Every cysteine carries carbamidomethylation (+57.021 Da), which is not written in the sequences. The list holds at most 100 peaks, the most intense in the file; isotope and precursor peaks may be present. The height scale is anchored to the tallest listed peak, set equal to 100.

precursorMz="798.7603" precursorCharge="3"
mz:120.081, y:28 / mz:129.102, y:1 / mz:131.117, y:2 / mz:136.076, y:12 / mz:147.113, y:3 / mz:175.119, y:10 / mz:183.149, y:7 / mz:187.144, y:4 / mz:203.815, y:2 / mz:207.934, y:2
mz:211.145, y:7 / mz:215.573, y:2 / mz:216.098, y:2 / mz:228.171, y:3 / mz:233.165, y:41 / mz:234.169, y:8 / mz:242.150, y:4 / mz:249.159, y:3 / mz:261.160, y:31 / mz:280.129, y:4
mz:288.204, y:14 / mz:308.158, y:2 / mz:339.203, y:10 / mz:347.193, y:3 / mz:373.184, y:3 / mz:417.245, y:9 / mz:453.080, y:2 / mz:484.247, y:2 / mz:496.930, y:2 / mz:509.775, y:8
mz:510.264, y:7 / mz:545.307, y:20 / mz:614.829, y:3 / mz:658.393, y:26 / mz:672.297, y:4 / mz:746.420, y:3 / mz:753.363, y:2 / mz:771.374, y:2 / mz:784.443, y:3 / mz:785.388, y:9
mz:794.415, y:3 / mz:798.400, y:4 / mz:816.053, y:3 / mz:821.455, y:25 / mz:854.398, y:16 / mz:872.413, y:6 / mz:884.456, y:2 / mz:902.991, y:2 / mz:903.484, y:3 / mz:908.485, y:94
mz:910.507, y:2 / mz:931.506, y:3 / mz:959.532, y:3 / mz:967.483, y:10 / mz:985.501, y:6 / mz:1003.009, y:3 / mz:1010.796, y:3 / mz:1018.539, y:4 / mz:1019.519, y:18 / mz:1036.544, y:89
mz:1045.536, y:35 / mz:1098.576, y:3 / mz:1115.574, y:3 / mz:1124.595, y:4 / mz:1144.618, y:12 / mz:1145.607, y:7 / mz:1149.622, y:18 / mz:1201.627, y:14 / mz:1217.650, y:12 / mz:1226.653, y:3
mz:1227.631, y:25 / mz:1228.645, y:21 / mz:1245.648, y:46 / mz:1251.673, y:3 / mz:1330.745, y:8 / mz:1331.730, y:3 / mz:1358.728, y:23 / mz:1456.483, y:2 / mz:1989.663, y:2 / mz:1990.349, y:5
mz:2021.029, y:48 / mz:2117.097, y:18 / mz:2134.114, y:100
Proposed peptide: FLITDRPSDVTIQSYLQELR
Probability correct: 99%
Competing matches: none
Modifications: none | Elemental formula: C107H172N28O34 | Calculated monoisotopic mass: 2393.2591 Da | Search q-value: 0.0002 | Precursor neutral mass: 2393.259 Da | Order not shown by the fragments: F1-L2, T4-D5, P7-D9, V10-T11
Peak labels:
- y1, 175.119
- y2, 288.204
- y3, 417.245
- y4, 545.307
- y5, 658.393
- y6, 821.455
- y7, 908.485
- y8, 1036.544
- y9, 1149.622
- y15(2+), 902.991
- y17, 2021.029
- y18, 2134.114
- b2, 261.160
- b6, 746.420
- b9, 1045.536
- b11, 1245.648
- b12, 1358.728
- y8-H2O, 1018.539
- y8-NH3, 1019.519
- y8-H2O(2+), 509.775
- y8-NH3(2+), 510.264
- y11-H2O, 1331.730
- y18-NH3, 2117.097
- b11-H2O, 1227.631
- a2, 233.165
- a11, 1217.650
- a12, 1330.745
- int QS, 216.098
- int IQ, 242.150
- int TDR, 373.184
- F immonium, 120.081
- Y immonium, 136.076
- a2+i, 234.169
- b11-H2O+i, 1228.645

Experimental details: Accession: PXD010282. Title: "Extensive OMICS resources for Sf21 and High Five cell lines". Organisms in this study: Spodoptera frugiperda and Trichoplusia ni. Recorded for this sample: strain: High Five; material: cells; extract: tryptic peptides, high pH reversed-phase prefractionated; method: MaxQuant Andromeda peak list, HCD FTMS. Digested with trypsin. Fragment peaks have been charge-reduced to 1+ wherever their charge could be determined.